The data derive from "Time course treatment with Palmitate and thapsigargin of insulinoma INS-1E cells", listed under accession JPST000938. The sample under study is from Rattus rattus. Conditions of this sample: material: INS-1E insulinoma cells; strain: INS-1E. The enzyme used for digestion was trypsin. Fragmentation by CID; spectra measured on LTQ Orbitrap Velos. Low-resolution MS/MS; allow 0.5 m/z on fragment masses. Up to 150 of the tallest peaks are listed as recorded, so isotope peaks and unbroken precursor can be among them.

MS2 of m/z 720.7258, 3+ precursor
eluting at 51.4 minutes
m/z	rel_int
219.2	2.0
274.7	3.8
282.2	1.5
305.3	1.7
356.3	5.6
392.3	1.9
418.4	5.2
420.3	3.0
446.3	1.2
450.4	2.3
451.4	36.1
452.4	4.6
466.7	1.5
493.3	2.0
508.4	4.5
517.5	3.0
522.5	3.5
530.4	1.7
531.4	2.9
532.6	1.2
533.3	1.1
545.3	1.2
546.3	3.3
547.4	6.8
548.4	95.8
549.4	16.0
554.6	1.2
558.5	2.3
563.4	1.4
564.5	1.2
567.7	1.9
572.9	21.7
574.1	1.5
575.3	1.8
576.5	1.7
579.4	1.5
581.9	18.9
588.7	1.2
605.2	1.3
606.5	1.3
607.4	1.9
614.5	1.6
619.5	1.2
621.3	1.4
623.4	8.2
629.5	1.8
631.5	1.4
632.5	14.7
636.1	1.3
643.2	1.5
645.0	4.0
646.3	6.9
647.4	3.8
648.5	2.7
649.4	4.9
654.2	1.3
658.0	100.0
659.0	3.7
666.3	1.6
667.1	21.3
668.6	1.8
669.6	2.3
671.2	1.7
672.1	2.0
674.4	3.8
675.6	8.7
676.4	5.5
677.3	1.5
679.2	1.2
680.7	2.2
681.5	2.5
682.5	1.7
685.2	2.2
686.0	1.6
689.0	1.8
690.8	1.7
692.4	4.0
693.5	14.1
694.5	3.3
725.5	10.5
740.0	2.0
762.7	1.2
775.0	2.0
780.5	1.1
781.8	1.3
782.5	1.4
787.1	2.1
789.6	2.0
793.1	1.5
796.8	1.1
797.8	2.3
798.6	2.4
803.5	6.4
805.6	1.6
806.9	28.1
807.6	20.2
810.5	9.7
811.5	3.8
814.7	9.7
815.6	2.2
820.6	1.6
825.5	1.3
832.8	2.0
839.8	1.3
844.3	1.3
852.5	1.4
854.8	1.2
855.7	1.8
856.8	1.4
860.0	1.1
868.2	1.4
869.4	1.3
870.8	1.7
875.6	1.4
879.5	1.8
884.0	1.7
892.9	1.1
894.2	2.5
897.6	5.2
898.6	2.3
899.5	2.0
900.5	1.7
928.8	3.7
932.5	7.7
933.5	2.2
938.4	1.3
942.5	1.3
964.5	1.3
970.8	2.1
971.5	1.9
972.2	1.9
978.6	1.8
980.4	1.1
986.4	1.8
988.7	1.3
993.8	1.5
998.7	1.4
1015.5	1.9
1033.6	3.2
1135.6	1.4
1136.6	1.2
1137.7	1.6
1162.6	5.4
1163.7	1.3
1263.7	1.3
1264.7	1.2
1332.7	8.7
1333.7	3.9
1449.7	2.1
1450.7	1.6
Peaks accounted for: 451.4 is y1 +K(itraq8), 548.4 is y2 +P, 274.7 is y2^2+, 356.3 is y3^2+ +Y, 810.5 is y4 +V, 897.6 is y5 +S, 418.4 is b1 +(itraq8)-L, 546.3 is b2 +Q, 674.4 is b3 +Q, 803.5 is b4 +E, 932.5 is b5 +E, 1033.6 is b6 +T, 517.5 is b6^2+, 1162.6 is b7 +E, 581.9 is b7^2+, 632.5 is b8^2+ +T, 1449.7 is b10 +SV, 725.5 is b10^2+, 806.9 is b11^2+ +Y, 531.4 is y2-17, 693.5 is y3-18, 508.4 is b6-18^2+, 572.9 is b7-18^2+, 623.4 is b8-18^2+, 1332.7 is b9-18, 667.1 is b9-18^2+, 452.4 is y1 13C, 532.6 is y2-17 13C, 549.4 is y2 13C, 811.5 is y4 13C, 898.6 is y5 13C, 933.5 is b5 13C, 1163.7 is b7 13C, 1450.7 is b10 13C
Rank 1: (itraq8)-LQQEETETSVYPK(itraq8) [very strong, 99%]
PTMs: an iTRAQ 8-plex tag on the N-terminus and an iTRAQ 8-plex tag on K13
Chemical formula: C81[13C]14H154N22[15N]2O32
Precursor mass error: -0.7 ppm
Explained intensity: 52%
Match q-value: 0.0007
Protein: Death-inducer obliterator 1 (Dido1, A0A8I5ZXE0)
Position in protein: 1215-1227
Order taken from the database: none